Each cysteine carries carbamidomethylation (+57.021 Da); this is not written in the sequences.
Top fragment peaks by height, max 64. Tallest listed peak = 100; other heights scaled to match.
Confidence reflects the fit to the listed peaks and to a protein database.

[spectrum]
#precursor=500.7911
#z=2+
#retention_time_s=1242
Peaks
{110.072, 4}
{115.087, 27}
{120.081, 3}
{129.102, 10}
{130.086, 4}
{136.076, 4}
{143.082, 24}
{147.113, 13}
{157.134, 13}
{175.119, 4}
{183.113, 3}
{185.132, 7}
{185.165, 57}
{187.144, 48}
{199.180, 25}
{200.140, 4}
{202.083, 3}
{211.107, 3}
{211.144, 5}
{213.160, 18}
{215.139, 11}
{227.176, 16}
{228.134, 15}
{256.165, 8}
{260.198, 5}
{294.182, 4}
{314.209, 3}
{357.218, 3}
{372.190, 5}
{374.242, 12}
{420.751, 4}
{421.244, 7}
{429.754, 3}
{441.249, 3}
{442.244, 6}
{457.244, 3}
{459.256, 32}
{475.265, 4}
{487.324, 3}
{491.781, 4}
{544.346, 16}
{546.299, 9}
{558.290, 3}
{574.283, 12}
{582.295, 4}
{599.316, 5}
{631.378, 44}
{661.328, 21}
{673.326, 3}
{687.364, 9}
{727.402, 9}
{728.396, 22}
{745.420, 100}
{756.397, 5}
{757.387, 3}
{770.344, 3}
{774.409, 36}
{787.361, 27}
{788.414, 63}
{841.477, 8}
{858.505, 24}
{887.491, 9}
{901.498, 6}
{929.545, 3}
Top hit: AAINSGINLK
Assignment confidence: 0.99
Modified residues: none
Chemical formula: C43H77N13O14
Calculated monoisotopic mass: 999.5713 Da
Precursor mass error: -3.6 ppm
Matched intensity: 40%
Backbone bonds with an ion: 9 of 9
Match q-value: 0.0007
Measured neutral mass: 999.568 Da
Order taken from the database: none
Annotation: 115.087 (a2), 129.102 (y1-H2O), 130.086 (y1-NH3), 143.082 (b2), 147.113 (y1), 256.165 (b3), 260.198 (y2), 372.190 (internal-INSG), 374.242 (y3), 420.751 (y8-H2O++), 421.244 (y8-NH3++), 429.754 (y8++), 457.244 (b5), 487.324 (y4), 544.346 (y5), 631.378 (y6), 728.396 (y7-NH3), 745.420 (y7), 841.477 (y8-NH3), 858.505 (y8), 929.545 (y9)
Likely co-fragmented peptide: VITLDPTNK, 2+, precursor 500.79. Ions: 213.160 (b2), 314.209 (b3), 459.256 (y4), 574.283 (y5), 687.364 (y6), 788.414 (y7), 901.498 (y8)

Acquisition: The sample is from Scophthalmus maximus. Recorded for this sample: material: liver lipid droplets; time: 48 hours post-injection; treatment: PBS injection (control). The protease used was trypsin. Mass spectrometer Q Exactive HF, fragmentation HCD.